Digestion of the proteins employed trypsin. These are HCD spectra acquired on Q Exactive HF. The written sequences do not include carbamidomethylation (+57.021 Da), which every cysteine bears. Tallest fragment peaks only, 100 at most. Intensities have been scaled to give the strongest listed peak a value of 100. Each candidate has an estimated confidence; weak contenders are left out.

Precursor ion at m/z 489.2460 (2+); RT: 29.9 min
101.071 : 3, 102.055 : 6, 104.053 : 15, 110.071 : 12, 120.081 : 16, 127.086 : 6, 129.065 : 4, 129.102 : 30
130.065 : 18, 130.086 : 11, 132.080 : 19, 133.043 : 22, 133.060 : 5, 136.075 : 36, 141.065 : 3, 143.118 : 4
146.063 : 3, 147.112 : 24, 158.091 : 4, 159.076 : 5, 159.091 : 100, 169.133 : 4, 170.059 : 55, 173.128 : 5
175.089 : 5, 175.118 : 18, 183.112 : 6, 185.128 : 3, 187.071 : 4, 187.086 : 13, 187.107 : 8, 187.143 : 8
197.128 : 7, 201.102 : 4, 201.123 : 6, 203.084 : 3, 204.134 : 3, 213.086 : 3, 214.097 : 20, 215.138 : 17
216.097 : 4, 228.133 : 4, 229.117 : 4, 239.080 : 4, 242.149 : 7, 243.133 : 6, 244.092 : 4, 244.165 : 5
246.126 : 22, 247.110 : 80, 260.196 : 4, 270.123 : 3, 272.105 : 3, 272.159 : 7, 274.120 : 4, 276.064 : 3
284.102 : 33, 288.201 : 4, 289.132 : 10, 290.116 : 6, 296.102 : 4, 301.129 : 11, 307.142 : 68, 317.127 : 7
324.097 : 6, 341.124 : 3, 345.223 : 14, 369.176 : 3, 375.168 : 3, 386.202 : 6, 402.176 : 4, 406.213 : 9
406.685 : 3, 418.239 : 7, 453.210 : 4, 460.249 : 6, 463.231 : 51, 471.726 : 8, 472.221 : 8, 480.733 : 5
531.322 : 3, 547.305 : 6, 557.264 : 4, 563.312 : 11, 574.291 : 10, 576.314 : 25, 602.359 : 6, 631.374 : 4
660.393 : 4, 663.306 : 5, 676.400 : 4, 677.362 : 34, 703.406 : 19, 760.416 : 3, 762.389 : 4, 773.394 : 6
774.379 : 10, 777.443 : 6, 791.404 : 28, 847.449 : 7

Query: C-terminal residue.
Lysine, K.

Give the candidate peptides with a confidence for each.
WNTLGVCK (near certain, 99%)

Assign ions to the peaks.
159.091 [immonium W], 307.142 [y2+], 463.231 [y4+], 677.362 [y6+], 284.102 [b2-NH3+], 129.102 [y1-H2O+], 791.404 [y7+], 576.314 [y5+], 147.112 [y1+], 133.043 [immonium C(cam)], 130.086 [y1-NH3+], 301.129 [b2+], 774.379 [y7-NH3+], 289.132 [y2-H2O+], 406.213 [y3+], 272.159 [int(TLG)], 317.127 [int(GVC)], 773.394 [y7-H2O+], 386.202 [int(NTLG)], 290.116 [y2-NH3+], 480.733 [parent-NH3++], 402.176 [b3+]

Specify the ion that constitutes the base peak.
The signal at m/z 159.091 corresponds to immonium W, namely the immonium ion of tryptophan.

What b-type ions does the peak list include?
b2 and b3.

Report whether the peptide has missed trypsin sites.
It has none.